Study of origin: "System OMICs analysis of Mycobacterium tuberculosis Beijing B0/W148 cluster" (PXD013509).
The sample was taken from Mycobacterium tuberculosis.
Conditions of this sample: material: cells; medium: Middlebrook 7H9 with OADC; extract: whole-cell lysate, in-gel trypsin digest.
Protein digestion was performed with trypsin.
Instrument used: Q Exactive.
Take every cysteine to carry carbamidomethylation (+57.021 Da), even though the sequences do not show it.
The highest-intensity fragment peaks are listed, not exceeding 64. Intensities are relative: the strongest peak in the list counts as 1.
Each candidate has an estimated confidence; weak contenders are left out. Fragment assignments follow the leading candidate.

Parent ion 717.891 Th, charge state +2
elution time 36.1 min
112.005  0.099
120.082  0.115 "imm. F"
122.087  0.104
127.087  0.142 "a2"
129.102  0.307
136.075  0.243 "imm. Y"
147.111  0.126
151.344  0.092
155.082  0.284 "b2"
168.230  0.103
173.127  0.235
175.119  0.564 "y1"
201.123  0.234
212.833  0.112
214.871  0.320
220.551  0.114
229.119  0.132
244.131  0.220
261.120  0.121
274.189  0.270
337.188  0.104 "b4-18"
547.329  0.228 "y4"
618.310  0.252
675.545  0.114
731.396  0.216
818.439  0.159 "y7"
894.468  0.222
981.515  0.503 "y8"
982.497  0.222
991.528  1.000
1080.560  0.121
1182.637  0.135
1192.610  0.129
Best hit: GPVTVYGVDKFPR
Est. probability: 0.90
Modifications: none
Formula: C67H103N17O18
Calculated mass: 1433.7667 Da
Explained intensity: 32%
Source protein: 2,3,4,5-tetrahydropyridine-2,6-dicarboxylate N-succinyltransferase (dapD, P9WP21)
Species: Mycobacterium tuberculosis
Measured neutral mass: 1433.767 Da
Residues whose order the peaks leave open: G1-P2, V3-V5, G7-D9, K10-P12